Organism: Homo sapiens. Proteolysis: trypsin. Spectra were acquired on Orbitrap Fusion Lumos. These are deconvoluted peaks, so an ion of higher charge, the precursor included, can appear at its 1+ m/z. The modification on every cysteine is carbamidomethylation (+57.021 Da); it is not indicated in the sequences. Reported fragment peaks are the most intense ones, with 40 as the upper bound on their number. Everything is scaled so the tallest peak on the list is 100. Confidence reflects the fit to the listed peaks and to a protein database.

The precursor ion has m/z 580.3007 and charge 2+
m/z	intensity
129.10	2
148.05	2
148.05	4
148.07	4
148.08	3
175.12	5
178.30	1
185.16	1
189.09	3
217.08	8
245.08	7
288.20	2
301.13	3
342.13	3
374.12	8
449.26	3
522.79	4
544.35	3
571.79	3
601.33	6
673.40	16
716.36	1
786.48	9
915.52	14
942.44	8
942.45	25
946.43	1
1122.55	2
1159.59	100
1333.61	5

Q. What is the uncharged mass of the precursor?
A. Mass (neutral) 1158.587 Da, computed as (m/z − 1.00728) × 2.

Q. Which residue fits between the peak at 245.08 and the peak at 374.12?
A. With a residue mass of 129.04, glutamate (E) matches the gap of 129.04.

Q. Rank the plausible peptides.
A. {"DEEIEQLKR": "98%"}

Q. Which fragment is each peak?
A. 1159.59 = parent+ | 673.40 = y5+ | 915.52 = y7+ | 786.48 = y6+ | 374.12 = b3+ | 217.08 = a2+ | 245.08 = b2+ | 175.12 = y1+ | 522.79 = y8++ | 571.79 = parent-NH3++ | 544.35 = y4+ | 449.26 = y7-H2O++